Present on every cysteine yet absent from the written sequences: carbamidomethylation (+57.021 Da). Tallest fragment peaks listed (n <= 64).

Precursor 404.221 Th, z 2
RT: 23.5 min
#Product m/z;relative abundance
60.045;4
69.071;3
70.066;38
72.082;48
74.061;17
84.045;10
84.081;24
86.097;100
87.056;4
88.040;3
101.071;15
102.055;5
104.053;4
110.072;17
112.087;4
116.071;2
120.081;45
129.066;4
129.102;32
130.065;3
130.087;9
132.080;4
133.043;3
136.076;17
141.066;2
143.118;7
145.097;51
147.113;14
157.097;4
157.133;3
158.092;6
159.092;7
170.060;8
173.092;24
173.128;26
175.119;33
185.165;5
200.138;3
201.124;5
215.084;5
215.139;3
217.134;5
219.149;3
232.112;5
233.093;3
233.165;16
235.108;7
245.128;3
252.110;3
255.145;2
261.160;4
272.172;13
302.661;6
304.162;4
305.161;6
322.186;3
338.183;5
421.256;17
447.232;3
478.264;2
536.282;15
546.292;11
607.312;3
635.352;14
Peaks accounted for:
175.12: y1 +R
322.19: y2 +F
421.26: y3 +V
536.28: y4 +D
635.35: y5 +V
173.09: b2 +TA
158.09: y1-NH3
305.16: y2-NH3
74.06: a1
145.10: a2
72.08: V immonium
88.04: D immonium
112.09: R-NH3 immonium
120.08: F immonium
Match: TAVDVFR, 99%
Mods: none | Share of listed intensity explained: 37% | Cleavages seen: 5 of 6 | Protein: AP 2 complex subunit mu 1 (EmuJ_000440900, A0A068Y255) | Residues: 27-33 | Order not shown by the fragments: T1-A2

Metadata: The sample originates from Echinococcus multilocularis. Experimental condition: material: metacestode vesicle tissue; method: nanoLC C18, Q Exactive, data-dependent label-free. The sample was digested using trypsin. Method used for fragmentation: HCD.